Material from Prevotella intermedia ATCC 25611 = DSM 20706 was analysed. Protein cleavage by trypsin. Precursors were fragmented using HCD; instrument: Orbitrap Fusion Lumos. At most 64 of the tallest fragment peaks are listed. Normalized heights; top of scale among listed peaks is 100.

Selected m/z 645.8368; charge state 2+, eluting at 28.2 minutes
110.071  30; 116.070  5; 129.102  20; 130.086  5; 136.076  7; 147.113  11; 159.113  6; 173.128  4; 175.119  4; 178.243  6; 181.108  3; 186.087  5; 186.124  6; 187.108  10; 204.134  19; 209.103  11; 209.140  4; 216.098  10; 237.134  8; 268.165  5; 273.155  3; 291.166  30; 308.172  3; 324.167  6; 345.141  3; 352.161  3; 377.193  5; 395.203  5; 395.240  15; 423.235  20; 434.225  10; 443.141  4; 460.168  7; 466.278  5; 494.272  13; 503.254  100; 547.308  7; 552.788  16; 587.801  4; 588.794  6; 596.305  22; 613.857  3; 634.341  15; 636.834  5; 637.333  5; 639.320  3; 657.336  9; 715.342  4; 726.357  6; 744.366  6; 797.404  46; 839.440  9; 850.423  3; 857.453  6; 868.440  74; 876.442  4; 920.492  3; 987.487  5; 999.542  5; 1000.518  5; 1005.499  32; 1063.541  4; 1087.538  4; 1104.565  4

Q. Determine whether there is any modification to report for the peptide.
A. Yes, the peptide is modified: methylation on E9.

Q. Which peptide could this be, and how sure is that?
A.
#1 VSVHAYSLE(me)SGK [highly likely, 90%]

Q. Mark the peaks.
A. {"503.25": "y9 2+", "868.44": "y8", "797.40": "y7", "1005.50": "y9", "291.17": "y3", "110.07": "imm H", "596.31": "y11 2+", "129.10": "y1-H2O", "423.24": "b4", "204.13": "y2", "552.79": "y10 2+", "395.24": "a4", "634.34": "y6", "494.27": "b5", "147.11": "y1", "209.10": "internal-HA", "434.23": "y4", "187.11": "b2", "839.44": "b8-H2O", "657.34": "b6", "237.13": "internal-VH", "136.08": "imm Y", "547.31": "y5", "857.45": "b8", "726.36": "b7-H2O", "744.37": "b7", "186.12": "y2-H2O", "159.11": "a2", "324.17": "internal-SVH", "1000.52": "b9", "637.33": "precursor-H2O 2+ M+1", "268.17": "b3-H2O", "395.20": "internal-SVHA", "636.83": "precursor-H2O 2+", "987.49": "y9-H2O", "466.28": "a5", "130.09": "y1-NH3", "1087.54": "b10", "1104.57": "y10", "209.14": "internal-VH-CO", "308.17": "internal-VHA", "181.11": "internal-HA-CO", "273.16": "y3-H2O", "639.32": "b6-H2O", "850.42": "y8-H2O"}

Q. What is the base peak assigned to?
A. At m/z 503.254: y9 2+, corresponding to the last 9 residues (HAYSLESGK), charge 2+.

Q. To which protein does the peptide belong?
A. S9 family peptidase (CUB97_08910, A0A2M8MAU8), residues 255 to 266 (not unique: other genes encoding it, 13).

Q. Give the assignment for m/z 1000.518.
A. Identity of m/z 1000.518: b9 - the first 9 residues (VSVHAYSLE), charge 1+.